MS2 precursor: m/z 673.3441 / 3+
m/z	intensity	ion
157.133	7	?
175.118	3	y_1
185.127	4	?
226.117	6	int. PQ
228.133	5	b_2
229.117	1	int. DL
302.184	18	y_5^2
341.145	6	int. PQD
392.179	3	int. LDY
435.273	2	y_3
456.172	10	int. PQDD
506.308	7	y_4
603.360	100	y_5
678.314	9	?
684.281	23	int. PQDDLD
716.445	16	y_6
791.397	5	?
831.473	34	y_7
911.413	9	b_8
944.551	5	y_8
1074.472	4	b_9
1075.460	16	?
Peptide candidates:
- LNPQDDLDYLDIPAFLR (confidence 99%)
PTMs: none; Theoretical neutral mass: 2017.0157 Da; Error: -2.6 ppm; Explained intensity: 86%; Source protein: Cell division protein FtsZ (ftsZ, Q59692); Measured neutral mass: 2017.010 Da; Order not shown by the fragments: L1-N2, P3-D8, F15-L16

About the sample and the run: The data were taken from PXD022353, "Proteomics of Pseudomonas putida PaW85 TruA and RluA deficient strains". The material is from Pseudomonas putida KT2440. Sample conditions: strain: PaW85 (KT2440 isogenic); material: whole cells; genotype: wild type; medium: M9 glucose + casamino acids; time: mid-log phase. The digest was prepared with trypsin. The mass spectrometer was LTQ Orbitrap XL.